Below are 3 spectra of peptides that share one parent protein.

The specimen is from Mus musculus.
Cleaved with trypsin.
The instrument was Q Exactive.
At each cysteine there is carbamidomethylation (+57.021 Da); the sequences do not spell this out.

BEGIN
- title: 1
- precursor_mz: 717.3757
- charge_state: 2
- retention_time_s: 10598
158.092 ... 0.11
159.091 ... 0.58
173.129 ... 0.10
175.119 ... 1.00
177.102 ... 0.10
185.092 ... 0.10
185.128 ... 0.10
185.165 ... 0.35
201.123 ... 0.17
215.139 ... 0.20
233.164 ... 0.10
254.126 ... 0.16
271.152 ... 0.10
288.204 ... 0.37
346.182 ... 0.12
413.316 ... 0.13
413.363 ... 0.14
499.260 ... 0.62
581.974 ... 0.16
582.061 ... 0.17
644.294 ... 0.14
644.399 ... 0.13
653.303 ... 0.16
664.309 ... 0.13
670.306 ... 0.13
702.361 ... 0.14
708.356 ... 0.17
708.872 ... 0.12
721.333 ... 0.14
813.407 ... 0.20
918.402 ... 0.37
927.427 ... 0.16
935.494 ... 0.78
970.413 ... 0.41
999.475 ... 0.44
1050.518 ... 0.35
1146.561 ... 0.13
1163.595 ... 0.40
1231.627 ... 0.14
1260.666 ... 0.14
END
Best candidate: GGRLDGAWWFLR
Probability: 99%
Annotation:
y1+ 175.119
y2+ 288.204
y7+ 935.494
y8+ 1050.518
y9+ 1163.595
b3+ 271.152
b5+ 499.260
b8+ 813.407
b9+ 999.475
b10+ 1146.561
y1-NH3+ 158.092
b3-NH3+ 254.126
parent-NH3++ 708.872
immonium W 159.091

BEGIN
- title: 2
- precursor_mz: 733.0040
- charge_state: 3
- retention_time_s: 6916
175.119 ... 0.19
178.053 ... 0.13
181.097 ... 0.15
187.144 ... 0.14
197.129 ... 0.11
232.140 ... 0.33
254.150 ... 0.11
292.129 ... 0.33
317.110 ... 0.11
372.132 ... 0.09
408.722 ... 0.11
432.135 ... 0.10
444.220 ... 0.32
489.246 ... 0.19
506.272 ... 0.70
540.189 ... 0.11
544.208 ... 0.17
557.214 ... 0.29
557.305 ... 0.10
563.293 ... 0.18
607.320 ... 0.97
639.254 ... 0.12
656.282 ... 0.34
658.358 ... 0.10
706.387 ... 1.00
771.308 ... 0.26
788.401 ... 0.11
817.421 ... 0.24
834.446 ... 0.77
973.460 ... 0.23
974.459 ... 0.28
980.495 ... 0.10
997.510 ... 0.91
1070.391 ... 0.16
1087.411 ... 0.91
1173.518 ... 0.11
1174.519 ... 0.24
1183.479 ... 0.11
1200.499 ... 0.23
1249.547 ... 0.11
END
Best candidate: CPNGQVDSNDIYQVTPAYR
Probability: 99%
Annotation:
y1+ 175.119
y4+ 506.272
y5+ 607.320
y6+ 706.387
y7+ 834.446
y8+ 997.510
b3+ 372.132
b5+ 557.214
b6+ 656.282
b7+ 771.308
b10+ 1087.411
b11+ 1200.499
y4-NH3+ 489.246
y7-NH3+ 817.421
y7-H2O++ 408.722
b5-NH3+ 540.189
b6-NH3+ 639.254
b10-NH3+ 1070.391
b11-NH3+ 1183.479
int YQ 292.129
int DSN 317.110
int DSND 432.135

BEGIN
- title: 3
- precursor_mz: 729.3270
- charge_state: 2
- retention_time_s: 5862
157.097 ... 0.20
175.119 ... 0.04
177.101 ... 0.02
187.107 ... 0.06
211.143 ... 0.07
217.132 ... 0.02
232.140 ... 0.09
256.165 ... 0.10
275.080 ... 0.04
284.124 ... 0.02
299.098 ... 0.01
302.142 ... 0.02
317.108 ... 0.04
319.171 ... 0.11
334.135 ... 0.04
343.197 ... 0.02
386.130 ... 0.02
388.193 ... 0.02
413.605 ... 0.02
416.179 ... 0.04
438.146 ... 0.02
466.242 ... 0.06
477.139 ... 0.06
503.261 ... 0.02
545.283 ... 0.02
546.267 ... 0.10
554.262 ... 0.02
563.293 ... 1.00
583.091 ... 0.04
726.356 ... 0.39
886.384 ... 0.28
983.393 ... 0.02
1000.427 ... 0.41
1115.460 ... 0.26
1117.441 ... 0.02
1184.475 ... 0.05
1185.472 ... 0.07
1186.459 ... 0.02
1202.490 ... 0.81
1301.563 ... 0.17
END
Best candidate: GVVSDNCYPFSGR
Probability: 99%
Annotation:
y1+ 175.119
y2+ 232.140
y3+ 319.171
y4+ 466.242
y5+ 563.293
y6+ 726.356
y7+ 886.384
y8+ 1000.427
y9+ 1115.460
y10+ 1202.490
y11+ 1301.563
b2+ 157.097
b3+ 256.165
b4+ 343.197
y3-NH3+ 302.142
y5-H2O+ 545.283
y5-NH3+ 546.267
y8-NH3+ 983.393
y10-H2O+ 1184.475
y10-NH3+ 1185.472
b6-H2O+ 554.262
int VS 187.107
int NC 275.080
int SDN-H2O 299.098
int SDN 317.108
int VSDN 416.179
int NCY 438.146
int SDNC 477.139

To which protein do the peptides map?
Tubulointerstitial nephritis antigen-like (Tinagl1, Q99JR5).

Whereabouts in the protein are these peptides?
GGRLDGAWWFLR (271-282), GVVSDNCYPFSGR (285-297), CPNGQVDSNDIYQVTPAYR (326-344).

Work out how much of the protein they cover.
44 of 466 residues covered (9%).